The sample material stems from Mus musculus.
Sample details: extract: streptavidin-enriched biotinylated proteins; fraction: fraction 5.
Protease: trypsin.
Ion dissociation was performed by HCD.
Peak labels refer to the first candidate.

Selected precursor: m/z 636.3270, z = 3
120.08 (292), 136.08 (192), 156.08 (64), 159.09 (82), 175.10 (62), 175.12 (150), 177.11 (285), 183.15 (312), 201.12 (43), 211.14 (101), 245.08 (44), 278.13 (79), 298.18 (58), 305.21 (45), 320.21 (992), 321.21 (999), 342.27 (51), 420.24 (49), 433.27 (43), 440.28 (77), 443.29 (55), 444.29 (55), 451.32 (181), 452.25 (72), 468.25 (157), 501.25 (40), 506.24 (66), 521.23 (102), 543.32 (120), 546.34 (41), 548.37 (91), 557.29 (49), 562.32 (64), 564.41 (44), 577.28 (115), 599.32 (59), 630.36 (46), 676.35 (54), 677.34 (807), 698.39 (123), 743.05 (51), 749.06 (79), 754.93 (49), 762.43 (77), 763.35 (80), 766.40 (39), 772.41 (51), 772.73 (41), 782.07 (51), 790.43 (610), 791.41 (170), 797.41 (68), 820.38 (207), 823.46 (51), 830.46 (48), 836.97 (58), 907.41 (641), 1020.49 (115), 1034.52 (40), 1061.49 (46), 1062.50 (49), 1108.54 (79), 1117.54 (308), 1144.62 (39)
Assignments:
175.12  y1
278.13  y2
506.24  y4
577.28  y5
763.35  y6
820.38  y7
907.41  y8
1020.49  y9
1117.54  y10
433.27  b1
562.32  b2
677.34  b3
790.43  b4
1144.62  b8
772.41  b4-H2O
762.43  a4
298.18  internal PIS
159.09  immonium W
305.21  intact tag
Suggested sequence: [TMTpro]-QEDIPISGWAVECR (0.99)
Mods: a TMTpro tag on the N-terminus
Theoretical neutral mass: 1905.9579 Da
Explained intensity: 39%
Bonds covered: 12 of 13
From protein: Propionyl-CoA carboxylase alpha chain, mitochondrial (Pcca, Q91ZA3)
Protein positions: 382-395
Organism: Mus musculus
Residues whose order the peaks leave open: V11-E12